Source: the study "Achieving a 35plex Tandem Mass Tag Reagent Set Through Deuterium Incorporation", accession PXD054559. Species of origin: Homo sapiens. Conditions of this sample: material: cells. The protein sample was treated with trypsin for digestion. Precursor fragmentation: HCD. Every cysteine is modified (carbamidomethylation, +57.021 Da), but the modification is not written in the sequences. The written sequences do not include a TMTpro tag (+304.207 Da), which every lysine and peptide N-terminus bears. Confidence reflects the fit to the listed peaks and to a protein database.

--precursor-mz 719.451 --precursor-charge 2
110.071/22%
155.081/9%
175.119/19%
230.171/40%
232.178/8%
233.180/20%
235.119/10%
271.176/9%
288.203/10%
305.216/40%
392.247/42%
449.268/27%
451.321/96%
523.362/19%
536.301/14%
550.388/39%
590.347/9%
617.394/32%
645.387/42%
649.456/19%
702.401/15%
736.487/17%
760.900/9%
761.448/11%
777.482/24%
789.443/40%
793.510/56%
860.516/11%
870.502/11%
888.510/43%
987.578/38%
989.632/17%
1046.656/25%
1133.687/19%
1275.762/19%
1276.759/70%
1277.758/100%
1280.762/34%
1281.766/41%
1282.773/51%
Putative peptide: SGPVGSVVK
Posterior probability: 99%
Also possible: none close
Elemental formula: C52[13C]14H114N12[15N]4O18
Monoisotopic mass: 1436.8848 Da
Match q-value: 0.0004
Order taken from the database: P3-V4
Identified fragments:
m/z 155.081: int(GP)
m/z 305.216: cleaved tag
m/z 392.247: b1
m/z 449.268: b2
m/z 451.321: y1
m/z 550.388: y2
m/z 617.394: a4
m/z 645.387: b4
m/z 649.456: y3
m/z 736.487: y4
m/z 761.448: a6
m/z 789.443: b6
m/z 793.510: y5
m/z 860.516: a7
m/z 870.502: b7-H2O
m/z 888.510: b7
m/z 987.578: b8
m/z 989.632: y7
m/z 1046.656: y8